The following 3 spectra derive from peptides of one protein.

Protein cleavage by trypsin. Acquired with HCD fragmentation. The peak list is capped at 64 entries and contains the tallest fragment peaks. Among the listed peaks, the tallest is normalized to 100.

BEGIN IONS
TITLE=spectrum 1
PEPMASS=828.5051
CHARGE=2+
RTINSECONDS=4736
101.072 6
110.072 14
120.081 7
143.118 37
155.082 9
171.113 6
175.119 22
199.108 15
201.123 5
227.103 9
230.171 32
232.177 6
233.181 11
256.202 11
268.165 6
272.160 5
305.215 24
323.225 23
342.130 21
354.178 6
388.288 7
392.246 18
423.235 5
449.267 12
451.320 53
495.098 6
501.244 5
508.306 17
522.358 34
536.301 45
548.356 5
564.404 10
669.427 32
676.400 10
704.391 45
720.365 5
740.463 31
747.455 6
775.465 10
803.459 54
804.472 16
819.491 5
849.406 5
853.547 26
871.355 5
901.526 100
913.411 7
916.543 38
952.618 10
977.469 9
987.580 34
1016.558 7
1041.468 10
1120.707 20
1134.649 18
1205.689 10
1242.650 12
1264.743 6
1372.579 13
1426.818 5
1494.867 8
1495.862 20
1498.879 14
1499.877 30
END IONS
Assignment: (+304.21)-SGSPAVLAFAK(+304.21) - 99%
Labelled peaks: 451.320 [y1 +K(+304.21)], 522.358 [y2 +A], 669.427 [y3 +F], 740.463 [y4 +A], 853.547 [y5 +L], 952.618 [y6 +V], 1120.707 [y8 +PA], 392.246 [b1 +(+304.21)-S], 449.267 [b2 +G], 536.301 [b3 +S], 704.391 [b5 +PA], 803.459 [b6 +V], 916.543 [b7 +L], 987.580 [b8 +A], 1134.649 [b9 +F], 1205.689 [b10 +A], 508.306 [a3], 676.400 [a5], 775.465 [a6], 819.491 [p-H2O++], 143.118 [internal AV-CO], 171.113 [internal AV], 268.165 [internal PAV], 120.081 [F immonium], 305.215 [cleaved tag]

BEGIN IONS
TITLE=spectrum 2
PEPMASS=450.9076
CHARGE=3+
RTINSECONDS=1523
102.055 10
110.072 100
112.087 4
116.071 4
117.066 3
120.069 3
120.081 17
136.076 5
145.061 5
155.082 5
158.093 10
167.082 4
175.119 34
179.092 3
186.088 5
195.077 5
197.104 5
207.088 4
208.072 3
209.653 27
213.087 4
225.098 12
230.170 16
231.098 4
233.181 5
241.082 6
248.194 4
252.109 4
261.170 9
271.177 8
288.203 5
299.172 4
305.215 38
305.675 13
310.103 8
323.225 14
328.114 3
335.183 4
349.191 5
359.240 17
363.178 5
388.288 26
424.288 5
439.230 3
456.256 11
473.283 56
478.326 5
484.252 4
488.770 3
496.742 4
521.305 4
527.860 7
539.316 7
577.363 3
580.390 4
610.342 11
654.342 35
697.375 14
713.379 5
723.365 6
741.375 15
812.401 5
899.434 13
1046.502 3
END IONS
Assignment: (+304.21)-FSDSHNALR - 99%
Labelled peaks: 175.119 [y1 +R], 288.203 [y2 +L], 359.240 [y3 +A], 473.283 [y4 +N], 610.342 [y5 +H], 305.675 [y5++], 697.375 [y6 +S], 349.191 [y6++], 812.401 [y7 +D], 899.434 [y8 +S], 539.316 [b2 +(+304.21)-FS], 654.342 [b3 +D], 741.375 [b4 +S], 496.742 [b6++ +HN], 158.093 [y1-NH3], 271.177 [y2-NH3], 456.256 [y4-NH3], 521.305 [b2-H2O], 723.365 [b4-H2O], 424.288 [a1], 713.379 [a4], 186.088 [internal NA], 197.104 [internal SH-CO], 207.088 [internal SH-H2O], 225.098 [internal SH], 252.109 [internal HN], 299.172 [internal NAL], 110.072 [H immonium], 112.087 [R-NH3 immonium], 120.081 [F immonium], 305.215 [cleaved tag]

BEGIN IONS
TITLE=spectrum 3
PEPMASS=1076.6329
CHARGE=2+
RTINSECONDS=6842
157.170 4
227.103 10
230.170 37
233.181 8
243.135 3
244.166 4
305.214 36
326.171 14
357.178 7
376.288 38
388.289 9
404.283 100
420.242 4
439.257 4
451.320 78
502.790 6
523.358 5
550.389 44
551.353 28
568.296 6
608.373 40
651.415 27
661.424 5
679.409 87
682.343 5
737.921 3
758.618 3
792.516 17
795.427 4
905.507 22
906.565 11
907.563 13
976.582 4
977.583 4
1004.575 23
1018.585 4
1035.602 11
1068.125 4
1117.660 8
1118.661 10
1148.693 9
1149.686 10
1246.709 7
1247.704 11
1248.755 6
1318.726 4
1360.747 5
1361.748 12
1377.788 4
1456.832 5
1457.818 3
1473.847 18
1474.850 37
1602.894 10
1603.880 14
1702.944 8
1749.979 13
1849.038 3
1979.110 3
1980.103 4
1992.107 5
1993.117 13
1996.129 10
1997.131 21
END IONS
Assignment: (+304.21)-VFGAPEVLENLEVK(+304.21) - 99%
Labelled peaks: 451.320 [y1 +K(+304.21)], 550.389 [y2 +V], 792.516 [y4 +LE], 906.565 [y5 +N], 1035.602 [y6 +E], 1148.693 [y7 +L], 404.283 [b1 +(+304.21)-V], 551.353 [b2 +F], 608.373 [b3 +G], 679.409 [b4 +A], 905.507 [b6 +PE], 1004.575 [b7 +V], 1117.660 [b8 +L], 1246.709 [b9 +E], 1360.747 [b10 +N], 661.424 [y3-H2O], 1018.585 [y6-NH3], 1456.832 [y10-NH3], 376.288 [a1], 523.358 [a2], 651.415 [a4], 976.582 [a7], 1068.125 [p-NH3++], 227.103 [internal PE], 243.135 [internal LE], 326.171 [internal PEV], 357.178 [internal LEN], 439.257 [internal PEVL], 568.296 [internal PEVLE], 682.343 [internal PEVLEN], 305.214 [cleaved tag], 977.583 [a7 isotope], 1118.661 [b8 isotope], 1149.686 [y7 isotope]

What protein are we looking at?
Nuclear pore membrane glycoprotein 210 (NUP210, Q8TEM1, Homo sapiens).